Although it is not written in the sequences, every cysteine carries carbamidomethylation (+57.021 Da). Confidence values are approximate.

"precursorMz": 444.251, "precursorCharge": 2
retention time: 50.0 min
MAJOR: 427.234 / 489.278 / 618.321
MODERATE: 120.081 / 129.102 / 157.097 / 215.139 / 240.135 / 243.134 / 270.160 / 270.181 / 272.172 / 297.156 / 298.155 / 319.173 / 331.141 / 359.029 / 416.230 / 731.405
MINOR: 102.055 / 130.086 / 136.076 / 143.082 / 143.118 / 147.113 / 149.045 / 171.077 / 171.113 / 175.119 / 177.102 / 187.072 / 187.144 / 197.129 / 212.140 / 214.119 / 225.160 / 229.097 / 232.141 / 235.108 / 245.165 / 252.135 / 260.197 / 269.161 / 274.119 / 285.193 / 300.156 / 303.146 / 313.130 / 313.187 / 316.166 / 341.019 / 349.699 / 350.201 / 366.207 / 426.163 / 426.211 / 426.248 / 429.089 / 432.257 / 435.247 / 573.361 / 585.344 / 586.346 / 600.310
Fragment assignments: 175.119 y1+, 232.141 y2+, 319.173 y3+, 432.257 y4+, 489.278 y5+, 618.321 y6+, 731.405 y7+, 366.207 y7++, 157.097 b2+, 270.181 b3+, 600.310 y6-H2O+, 129.102 a2+, 435.247 parent-H2O++, 300.156 internal LQ[+0.9840]G
Interpretation: GVLQ[+0.9840]GLSGR
Certainty: 0.99
Calculated mass: 886.4872 Da; Intensity explained: 37%; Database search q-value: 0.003; Protein: EMILIN-1 (EMILIN1, Q9Y6C2); Measured neutral mass: 886.487 Da; Stretches of unproven order: G1-V2

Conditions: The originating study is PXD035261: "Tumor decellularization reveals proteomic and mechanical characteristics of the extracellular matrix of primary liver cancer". Organism(s): Homo sapiens. Digestion: trypsin. Instrument: Orbitrap Fusion Lumos; fragmentation: HCD.